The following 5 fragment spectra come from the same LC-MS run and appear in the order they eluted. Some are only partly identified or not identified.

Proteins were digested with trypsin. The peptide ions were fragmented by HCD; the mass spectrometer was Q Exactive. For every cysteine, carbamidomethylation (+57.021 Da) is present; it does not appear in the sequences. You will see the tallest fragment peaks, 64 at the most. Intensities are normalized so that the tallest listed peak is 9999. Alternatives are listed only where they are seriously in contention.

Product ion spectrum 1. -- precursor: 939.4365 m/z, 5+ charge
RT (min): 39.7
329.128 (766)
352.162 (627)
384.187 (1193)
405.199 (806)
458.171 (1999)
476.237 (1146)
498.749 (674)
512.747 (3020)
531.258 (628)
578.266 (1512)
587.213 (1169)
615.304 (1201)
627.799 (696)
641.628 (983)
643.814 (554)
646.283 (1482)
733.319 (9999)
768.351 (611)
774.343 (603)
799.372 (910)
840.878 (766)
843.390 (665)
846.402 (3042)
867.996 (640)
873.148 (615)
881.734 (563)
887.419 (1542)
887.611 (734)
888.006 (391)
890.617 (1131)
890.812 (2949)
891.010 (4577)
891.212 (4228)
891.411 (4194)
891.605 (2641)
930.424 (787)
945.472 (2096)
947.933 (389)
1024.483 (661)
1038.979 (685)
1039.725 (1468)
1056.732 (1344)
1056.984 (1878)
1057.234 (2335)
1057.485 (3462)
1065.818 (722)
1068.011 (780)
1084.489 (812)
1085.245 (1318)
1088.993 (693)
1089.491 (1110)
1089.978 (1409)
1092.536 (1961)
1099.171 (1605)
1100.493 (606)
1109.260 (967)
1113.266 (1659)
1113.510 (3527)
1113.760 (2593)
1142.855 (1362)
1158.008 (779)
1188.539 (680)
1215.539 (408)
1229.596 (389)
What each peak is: y6 at 733.32 | y7 at 846.40 | y8 at 945.47 | internal PCAE at 458.17 | y9 at 1092.54 | internal PQASFD at 646.28 | y10++ at 615.30 | internal PQAS at 384.19 | internal PCAEE at 587.21 | y4 at 476.24 | y3 at 405.20 | y19++ at 1158.01 | internal PCA at 329.13 | y27+++ at 1065.82 | internal PQASF at 531.26 | internal VHD at 352.16 | y11++ at 643.81 | y10 at 1229.60
Possible sequences:
#1 IMPQASFDQLHMVSETVHDVLHACCKDEQGHFVLPCAEEK (90%)
Backbone bonds with an ion: 10 of 39

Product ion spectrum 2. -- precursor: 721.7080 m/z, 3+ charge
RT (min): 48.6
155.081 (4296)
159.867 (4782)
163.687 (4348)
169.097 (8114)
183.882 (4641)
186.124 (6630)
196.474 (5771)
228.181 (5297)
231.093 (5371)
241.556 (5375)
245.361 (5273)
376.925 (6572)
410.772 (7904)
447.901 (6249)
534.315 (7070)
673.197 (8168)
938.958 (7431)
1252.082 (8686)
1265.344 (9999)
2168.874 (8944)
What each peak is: no ion series assigned
Possible sequences: unidentified

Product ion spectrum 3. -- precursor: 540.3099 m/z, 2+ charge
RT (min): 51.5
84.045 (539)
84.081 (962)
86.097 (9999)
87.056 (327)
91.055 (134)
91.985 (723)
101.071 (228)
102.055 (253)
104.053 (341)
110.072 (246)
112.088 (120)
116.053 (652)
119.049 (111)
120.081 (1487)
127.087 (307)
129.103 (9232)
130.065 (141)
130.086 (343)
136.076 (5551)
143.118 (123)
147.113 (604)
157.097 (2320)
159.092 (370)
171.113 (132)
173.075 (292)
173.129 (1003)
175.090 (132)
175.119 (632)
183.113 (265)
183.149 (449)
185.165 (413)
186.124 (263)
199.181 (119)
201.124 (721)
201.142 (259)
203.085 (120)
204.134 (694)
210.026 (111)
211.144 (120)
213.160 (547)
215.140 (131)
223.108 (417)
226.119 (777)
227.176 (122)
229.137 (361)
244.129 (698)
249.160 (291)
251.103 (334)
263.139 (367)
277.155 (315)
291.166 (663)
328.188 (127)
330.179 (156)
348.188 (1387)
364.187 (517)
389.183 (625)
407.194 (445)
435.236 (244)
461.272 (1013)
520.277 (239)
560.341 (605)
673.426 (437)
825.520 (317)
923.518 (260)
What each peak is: immonium L/I at 86.10 | y1-H2O at 129.10 | immonium Y at 136.08 | y3 at 348.19 | y4 at 461.27 | internal IS-CO at 173.13 | immonium K-NH3 at 84.08 | internal IS at 201.12 | y2-NH3 at 244.13 | b3-H2O at 389.18 | y5 at 560.34 | y1 at 147.11 | internal LV at 213.16 | b3 at 407.19 | y6 at 673.43 | internal LV-CO at 185.17 | y1-NH3 at 130.09 | immonium N at 87.06 | internal IS-H2O at 183.11 | b4 at 520.28 | y3-H2O at 330.18 | internal DLV at 328.19
Possible sequences:
#1 KYDLVISNK (30%)
#2 KYLDVISNK (30%)
These differ by one swap of neighbours.

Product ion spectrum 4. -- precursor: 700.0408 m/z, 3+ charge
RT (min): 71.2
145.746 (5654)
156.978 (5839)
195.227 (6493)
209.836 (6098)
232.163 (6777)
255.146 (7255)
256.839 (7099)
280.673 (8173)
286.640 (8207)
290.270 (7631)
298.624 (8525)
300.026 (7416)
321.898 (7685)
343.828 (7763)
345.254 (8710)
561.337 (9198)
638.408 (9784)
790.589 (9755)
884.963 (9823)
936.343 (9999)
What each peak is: y15++ at 884.96
Possible sequences:
#1 ITDQNLANDIIKHMKTSR (40%)

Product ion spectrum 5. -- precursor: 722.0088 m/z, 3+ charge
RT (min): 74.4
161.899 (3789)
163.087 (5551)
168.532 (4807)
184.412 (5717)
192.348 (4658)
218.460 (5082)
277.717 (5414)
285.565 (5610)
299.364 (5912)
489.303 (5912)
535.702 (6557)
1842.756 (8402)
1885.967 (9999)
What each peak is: y4 at 489.30
Possible sequences:
#1 EEQYEHLDELEM[+15.9949]LKVDK (25%)